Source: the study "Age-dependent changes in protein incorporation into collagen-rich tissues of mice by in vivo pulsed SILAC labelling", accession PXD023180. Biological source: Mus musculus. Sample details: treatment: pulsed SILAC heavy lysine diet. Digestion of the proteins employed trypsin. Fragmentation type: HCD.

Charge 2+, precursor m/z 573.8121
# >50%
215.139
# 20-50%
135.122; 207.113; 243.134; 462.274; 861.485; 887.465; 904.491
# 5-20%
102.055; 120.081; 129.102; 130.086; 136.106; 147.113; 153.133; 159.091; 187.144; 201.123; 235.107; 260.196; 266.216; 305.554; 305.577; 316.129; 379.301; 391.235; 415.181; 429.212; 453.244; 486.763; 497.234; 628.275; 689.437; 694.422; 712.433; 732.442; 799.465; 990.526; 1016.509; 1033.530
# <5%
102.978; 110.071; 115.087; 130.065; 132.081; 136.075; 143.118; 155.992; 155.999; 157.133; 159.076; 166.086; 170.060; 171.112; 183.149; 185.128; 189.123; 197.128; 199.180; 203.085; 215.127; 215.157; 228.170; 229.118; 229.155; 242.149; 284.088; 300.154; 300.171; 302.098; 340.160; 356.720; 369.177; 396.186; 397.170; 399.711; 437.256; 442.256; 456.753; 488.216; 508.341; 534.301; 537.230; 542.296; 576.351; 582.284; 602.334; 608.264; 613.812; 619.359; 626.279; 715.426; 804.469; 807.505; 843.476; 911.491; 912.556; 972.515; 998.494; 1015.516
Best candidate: IEGDLR(cit)AMLK
How sure: 90%
Next best: none
Elemental formula: C49H87N13O16S; Intensity explained: 47%; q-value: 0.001; Protein match: Titin (Ttn, A2ASS6); Location: 9441-9450
Fragment matches: {"147.11": "y1", "260.20": "y2", "391.24": "y3", "462.27": "y4", "619.36": "y5", "732.44": "y6", "904.49": "y8", "1033.53": "y9", "243.13": "b2", "300.15": "b3", "415.18": "b4", "129.10": "y1-H2O", "130.09": "y1-NH3", "602.33": "y5-NH3", "887.47": "y8-NH3", "1015.52": "y9-H2O", "1016.51": "y9-NH3", "397.17": "b4-H2O", "215.14": "a2", "201.12": "int DL-CO", "203.09": "int AM", "229.12": "int DL", "284.09": "int EGD-H2O", "302.10": "int EGD", "102.06": "imm. E"}